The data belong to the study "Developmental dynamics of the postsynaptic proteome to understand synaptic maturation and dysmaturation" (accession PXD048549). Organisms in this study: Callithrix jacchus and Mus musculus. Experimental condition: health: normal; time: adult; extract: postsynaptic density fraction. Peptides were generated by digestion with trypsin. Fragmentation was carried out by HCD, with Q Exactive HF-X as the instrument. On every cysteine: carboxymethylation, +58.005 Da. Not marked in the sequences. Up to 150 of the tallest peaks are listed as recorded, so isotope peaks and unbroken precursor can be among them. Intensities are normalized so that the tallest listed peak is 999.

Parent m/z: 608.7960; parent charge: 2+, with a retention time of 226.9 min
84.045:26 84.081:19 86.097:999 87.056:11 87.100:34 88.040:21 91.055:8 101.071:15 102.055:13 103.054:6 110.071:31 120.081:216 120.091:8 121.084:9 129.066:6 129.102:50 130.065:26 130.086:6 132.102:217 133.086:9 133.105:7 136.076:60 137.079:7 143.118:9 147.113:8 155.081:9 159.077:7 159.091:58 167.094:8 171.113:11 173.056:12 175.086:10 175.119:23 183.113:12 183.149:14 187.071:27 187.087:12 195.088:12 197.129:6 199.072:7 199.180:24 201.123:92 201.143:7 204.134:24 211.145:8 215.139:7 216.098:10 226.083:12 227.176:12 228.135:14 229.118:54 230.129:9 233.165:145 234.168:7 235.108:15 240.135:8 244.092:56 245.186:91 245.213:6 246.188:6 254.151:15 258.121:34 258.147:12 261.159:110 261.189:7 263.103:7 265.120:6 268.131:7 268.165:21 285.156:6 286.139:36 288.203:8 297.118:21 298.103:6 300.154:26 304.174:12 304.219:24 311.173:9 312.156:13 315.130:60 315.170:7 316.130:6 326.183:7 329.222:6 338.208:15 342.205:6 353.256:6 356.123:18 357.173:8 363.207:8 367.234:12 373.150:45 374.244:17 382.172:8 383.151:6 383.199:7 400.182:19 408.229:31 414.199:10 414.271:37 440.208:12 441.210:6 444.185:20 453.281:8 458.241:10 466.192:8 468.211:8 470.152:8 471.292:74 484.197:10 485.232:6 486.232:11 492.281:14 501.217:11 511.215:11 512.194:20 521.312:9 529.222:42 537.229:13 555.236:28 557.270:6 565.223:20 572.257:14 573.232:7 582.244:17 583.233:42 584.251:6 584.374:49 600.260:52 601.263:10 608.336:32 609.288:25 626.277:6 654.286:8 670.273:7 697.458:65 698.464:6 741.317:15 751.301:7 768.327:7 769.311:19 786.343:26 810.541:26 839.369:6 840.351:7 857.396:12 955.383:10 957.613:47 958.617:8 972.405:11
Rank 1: DGLNEAWADLL
ID confidence: 0.99
PTMs: none
Monoisotopic mass: 1215.5772 Da
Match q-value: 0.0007
Neutral mass: 1215.577 Da
Specificity: one end was not made by the enzyme
Residues the ladder does not order: D1-G2, A8-D9
Peak identities:
86.10	L/I immonium
132.10	y1
201.12	internal DL-CO
245.19	y2
315.13	internal NEA
159.09	W immonium
244.09	internal NE
229.12	internal DL
600.26	b6
373.15	internal WAD
583.23	b6-NH3
529.22	b5
286.14	b3
258.12	internal AW
87.10	L/I immonium M+1
187.07	internal AD
300.15	internal ADL
786.34	b7
84.05	E-H2O immonium
88.04	a1
297.12	internal NEA-H2O
444.19	internal AWAD
512.19	b5-NH3
400.18	b4
769.31	b7-NH3
228.14	internal LN
102.06	E immonium
173.06	b2
227.18	y2-H2O
226.08	internal NE-H2O
258.15	a3
486.23	internal WADL
171.11	internal GL
87.06	N immonium
511.22	b5-H2O
972.41	b9
601.26	b6 M+1
955.38	b9-NH3
216.10	internal NE-CO
414.20	internal GLNE
230.13	internal AW-CO
143.12	internal GL-CO
382.17	b4-H2O
357.17	internal LNE
159.08	internal AD-CO
268.13	b3-H2O
768.33	b7-H2O
840.35	b8-NH3
133.11	y1 M+1
342.21	y3-H2O
246.19	y2 M+1
285.16	internal GLN
839.37	b8-H2O